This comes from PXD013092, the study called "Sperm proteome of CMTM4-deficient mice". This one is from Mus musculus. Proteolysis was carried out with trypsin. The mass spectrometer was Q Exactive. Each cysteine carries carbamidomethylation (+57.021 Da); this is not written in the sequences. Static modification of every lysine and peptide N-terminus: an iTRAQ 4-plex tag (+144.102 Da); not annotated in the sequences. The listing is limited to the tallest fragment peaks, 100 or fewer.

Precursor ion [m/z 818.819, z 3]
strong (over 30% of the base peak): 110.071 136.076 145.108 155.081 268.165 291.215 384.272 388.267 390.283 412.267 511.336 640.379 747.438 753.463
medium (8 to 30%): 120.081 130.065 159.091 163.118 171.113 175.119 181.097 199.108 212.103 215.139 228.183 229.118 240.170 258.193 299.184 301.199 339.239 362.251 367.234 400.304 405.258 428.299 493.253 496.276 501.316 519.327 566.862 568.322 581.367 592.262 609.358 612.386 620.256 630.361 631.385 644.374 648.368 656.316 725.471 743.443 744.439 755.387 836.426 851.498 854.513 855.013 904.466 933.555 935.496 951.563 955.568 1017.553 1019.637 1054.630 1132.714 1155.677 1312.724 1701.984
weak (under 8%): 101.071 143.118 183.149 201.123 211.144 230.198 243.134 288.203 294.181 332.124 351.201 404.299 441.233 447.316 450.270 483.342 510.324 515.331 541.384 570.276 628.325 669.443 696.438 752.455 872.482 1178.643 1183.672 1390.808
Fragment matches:
145.108  cleaved tag
291.215  y1
299.184  b2
384.272  a3
390.283  y2
412.267  b3
441.233  int ELPT
483.342  a4
501.316  y3-H2O
510.324  y6++
511.336  b4
515.331  int ELK
519.327  y3
566.862  y7++
570.276  int PTLEE
612.386  a5
630.361  y4-H2O
631.385  y8++
640.379  b5
644.374  int EELK
648.368  y4
725.471  a6
743.443  y10-H2O++
747.438  y5
752.455  y10++
753.463  b6
851.498  y12++
854.513  b13++
855.013  b13++ iso1
933.555  b8-H2O
951.563  b8
1019.637  y6
1132.714  y7
1390.808  y9
1701.984  y12
Peptide call: PGIVELPTLEELKVEEVK
Certainty: 0.99
Bond coverage: 15 of 17
Taxon: Mus musculus